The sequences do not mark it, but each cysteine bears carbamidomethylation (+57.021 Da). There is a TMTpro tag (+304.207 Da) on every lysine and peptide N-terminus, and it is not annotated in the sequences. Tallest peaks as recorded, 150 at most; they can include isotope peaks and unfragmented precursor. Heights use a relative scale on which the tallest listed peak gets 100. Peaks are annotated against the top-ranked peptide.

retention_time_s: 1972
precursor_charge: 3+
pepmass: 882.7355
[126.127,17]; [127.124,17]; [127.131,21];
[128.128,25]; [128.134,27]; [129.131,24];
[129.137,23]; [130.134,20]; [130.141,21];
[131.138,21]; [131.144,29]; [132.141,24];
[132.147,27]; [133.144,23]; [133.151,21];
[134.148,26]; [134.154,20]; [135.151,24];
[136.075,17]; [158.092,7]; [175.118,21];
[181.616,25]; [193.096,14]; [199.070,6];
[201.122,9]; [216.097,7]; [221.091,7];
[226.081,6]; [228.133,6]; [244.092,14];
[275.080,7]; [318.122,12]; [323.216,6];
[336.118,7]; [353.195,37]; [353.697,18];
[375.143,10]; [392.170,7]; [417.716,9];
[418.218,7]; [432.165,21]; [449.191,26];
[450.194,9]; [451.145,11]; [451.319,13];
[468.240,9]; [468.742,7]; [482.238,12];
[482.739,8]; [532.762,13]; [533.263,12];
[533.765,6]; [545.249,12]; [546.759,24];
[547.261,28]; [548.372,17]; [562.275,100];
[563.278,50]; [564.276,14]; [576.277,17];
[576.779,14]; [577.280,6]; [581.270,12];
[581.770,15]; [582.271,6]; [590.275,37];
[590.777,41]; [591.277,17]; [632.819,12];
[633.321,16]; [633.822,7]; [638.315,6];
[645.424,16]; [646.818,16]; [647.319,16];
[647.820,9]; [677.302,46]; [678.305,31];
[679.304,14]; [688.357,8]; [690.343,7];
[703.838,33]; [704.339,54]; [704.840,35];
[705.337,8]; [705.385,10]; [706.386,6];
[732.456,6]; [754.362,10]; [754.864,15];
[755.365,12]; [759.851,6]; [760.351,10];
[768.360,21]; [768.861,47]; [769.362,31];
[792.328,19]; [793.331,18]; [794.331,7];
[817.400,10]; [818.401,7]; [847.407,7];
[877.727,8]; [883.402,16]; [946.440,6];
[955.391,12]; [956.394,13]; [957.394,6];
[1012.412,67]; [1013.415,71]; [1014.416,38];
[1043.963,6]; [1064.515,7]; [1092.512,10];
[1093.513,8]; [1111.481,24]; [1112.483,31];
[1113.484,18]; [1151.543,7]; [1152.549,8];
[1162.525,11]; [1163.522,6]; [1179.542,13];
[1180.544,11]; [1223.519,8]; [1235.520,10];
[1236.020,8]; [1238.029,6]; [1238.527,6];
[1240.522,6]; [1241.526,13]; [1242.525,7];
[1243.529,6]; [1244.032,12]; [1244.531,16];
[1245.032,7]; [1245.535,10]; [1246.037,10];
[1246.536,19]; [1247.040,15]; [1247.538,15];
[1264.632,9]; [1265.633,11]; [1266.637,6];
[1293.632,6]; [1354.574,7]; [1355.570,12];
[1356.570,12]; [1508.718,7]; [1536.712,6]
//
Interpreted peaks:
- 126.127: tag reporter
- 127.124: tag reporter
- 127.131: tag reporter
- 128.128: tag reporter
- 128.134: tag reporter
- 129.131: tag reporter
- 129.137: tag reporter
- 130.134: tag reporter
- 130.141: tag reporter
- 131.138: tag reporter
- 131.144: tag reporter
- 132.141: tag reporter
- 132.147: tag reporter
- 133.144: tag reporter
- 133.151: tag reporter
- 134.148: tag reporter
- 134.154: tag reporter
- 135.151: tag reporter
- 136.075: Imm-Y
- 158.092: y1-NH3
- 175.118: y1
- 193.096: internal GY-CO
- 201.122: internal SL
- 216.097: internal NE-CO
- 221.091: internal GY
- 226.081: internal NE-H2O
- 228.133: internal LN
- 244.092: internal NE
- 275.080: internal GGC
- 318.122: y2-NH3
- 336.118: internal GYD
- 353.195: b3^2
- 353.697: b3^2 13C
- 375.143: y3-NH3
- 392.170: y3
- 417.716: b4^2
- 418.218: b4^2 13C
- 432.165: y4-NH3
- 449.191: y4
- 450.194: y4 13C
- 451.145: internal GYDD
- 482.238: b5^2
- 482.739: b5^2 13C
- 545.249: y5-NH3
- 546.759: b6^2
- 547.261: b6^2 13C
- 562.275: y5
- 563.278: y5 13C
- 581.270: b7-H2O^2
- 581.770: b7-H2O^2 13C
- 582.271: b7-H2O^2 13C2
- 590.275: b7^2
- 590.777: b7^2 13C
- 591.277: b7^2 13C2
- 646.818: b8^2
- 647.319: b8^2 13C
- 647.820: b8^2 13C2
- 677.302: y6
- 678.305: y6 13C
- 679.304: y6 13C2
- 688.357: b3-NH3
- 703.838: b9^2
- 704.339: b9^2 13C
- 704.840: b9^2 13C2
- 705.337: b9^2 13C3
- 705.385: b3
- 706.386: b3 13C
- 759.851: b10-NH3^2
- 760.351: b10-NH3^2 13C
- 768.360: b10^2
- 792.328: y7
- 793.331: y7 13C
- 794.331: y7 13C2
- 817.400: b4-NH3
- 818.401: b4-NH3 13C
- 946.440: b5-NH3
- 955.391: y8
- 956.394: y8 13C
- 957.394: y8 13C2
- 1012.412: y9
- 1013.415: y9 13C
- 1014.416: y9 13C2
- 1064.515: a6
- 1092.512: b6
- 1093.513: b6 13C
- 1111.481: y10
- 1112.483: y10 13C
- 1113.484: y10 13C2
- 1151.543: a7
- 1152.549: a7 13C
- 1162.525: b7-NH3
- 1163.522: b7-NH3 13C
- 1179.542: b7
- 1180.544: b7 13C
- 1240.522: y11
- 1354.574: y12
Candidate: REDEEESLNEVGYDDIGGCR
Assignment confidence: confident, 99%
Close rivals: n/a
Precursor mass error: +0.4 ppm; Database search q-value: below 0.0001; Protein match: Transitional endoplasmic reticulum ATPase (VCP, P55072); Location: 191-210; Species: Homo sapiens; Precursor neutral mass: 2645.185 Da

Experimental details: The sample under study is from Homo sapiens. The sample: strain: RPE1; material: cells; tmt mix: wild type and Cdh1 mutant, barasertib and untreated. Proteins were subjected to digestion with trypsin. Spectra were acquired by HCD fragmentation; the instrument was Orbitrap Eclipse.